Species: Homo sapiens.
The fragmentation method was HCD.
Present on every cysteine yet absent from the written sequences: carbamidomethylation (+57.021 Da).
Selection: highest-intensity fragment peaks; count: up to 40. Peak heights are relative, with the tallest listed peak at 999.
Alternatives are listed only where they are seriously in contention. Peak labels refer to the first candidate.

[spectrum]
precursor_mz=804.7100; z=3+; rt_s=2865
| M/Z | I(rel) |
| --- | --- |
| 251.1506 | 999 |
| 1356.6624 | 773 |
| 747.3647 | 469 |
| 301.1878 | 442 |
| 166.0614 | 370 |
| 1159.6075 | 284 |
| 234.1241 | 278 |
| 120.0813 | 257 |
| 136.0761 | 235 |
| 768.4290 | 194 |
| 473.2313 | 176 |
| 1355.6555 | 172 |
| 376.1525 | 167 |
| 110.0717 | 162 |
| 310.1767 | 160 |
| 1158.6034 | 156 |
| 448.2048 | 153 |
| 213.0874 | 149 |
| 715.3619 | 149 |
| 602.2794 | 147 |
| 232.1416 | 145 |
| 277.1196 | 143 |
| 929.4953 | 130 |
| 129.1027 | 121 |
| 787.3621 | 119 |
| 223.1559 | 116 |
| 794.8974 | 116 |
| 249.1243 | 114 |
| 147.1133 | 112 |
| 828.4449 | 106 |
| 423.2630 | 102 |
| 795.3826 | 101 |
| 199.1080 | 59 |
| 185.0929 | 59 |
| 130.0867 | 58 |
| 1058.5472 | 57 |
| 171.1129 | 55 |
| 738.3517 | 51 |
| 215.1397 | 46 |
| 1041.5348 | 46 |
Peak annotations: 301.1878 [y3], 473.2313 [y5], 110.0717 [H immonium], 1158.6034 [y11], 715.3619 [y7], 602.2794 [y6], 929.4953 [y9], 129.1027 [y1-H2O], 147.1133 [y1], 828.4449 [y8], 130.0867 [y1-NH3]
Sequence: (carb)-WENENKIHCTQTLLEGDGPK
Estimated confidence: 0.90
Elemental formula: C102H158N30O36S
Calculated mass: 2411.1176 Da
Matched intensity: 23%
Cleavages seen: 8 of 19
From protein: Cellular retinoic acid-binding protein 1 (CRABP1, P29762)